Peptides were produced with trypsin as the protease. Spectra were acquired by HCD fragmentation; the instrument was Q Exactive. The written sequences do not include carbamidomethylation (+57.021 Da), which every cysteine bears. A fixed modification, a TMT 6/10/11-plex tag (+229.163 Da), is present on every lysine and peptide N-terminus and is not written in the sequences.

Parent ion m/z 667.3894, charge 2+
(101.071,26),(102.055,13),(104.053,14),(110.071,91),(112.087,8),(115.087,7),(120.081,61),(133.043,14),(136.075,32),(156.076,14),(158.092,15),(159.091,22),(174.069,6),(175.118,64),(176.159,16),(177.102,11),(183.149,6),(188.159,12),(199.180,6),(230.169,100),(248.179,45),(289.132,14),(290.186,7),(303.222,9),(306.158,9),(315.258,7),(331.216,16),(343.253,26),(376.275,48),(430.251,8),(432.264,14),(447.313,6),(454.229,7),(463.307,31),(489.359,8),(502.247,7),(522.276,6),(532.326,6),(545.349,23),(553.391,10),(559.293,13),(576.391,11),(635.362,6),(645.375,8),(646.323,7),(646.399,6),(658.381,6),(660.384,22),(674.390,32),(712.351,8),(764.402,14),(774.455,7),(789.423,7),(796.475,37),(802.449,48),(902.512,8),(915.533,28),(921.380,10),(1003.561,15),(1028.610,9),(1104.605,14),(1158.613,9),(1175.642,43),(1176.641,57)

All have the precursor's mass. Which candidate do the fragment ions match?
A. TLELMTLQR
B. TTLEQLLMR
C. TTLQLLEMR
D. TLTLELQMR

B fits best.

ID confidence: 0.99
Labelled peaks: [(175.118, "y1 +R"), (306.158, "y2 +M"), (532.326, "y4 +LL"), (660.384, "y5 +Q"), (789.423, "y6 +E"), (902.512, "y7 +L"), (1003.561, "y8 +T"), (331.216, "b1 +T"), (432.264, "b2 +T"), (545.349, "b3 +L"), (674.390, "b4 +E"), (802.449, "b5 +Q"), (915.533, "b6 +L"), (1028.610, "b7 +L"), (158.092, "y1-NH3"), (289.132, "y2-NH3"), (303.222, "a1"), (646.399, "a4"), (774.455, "a5"), (658.381, "prec-H2O^2+"), (101.071, "Imm-Q"), (102.055, "Imm-E"), (104.053, "Imm-M"), (112.087, "Imm-R-NH3"), (230.169, "cleaved tag")]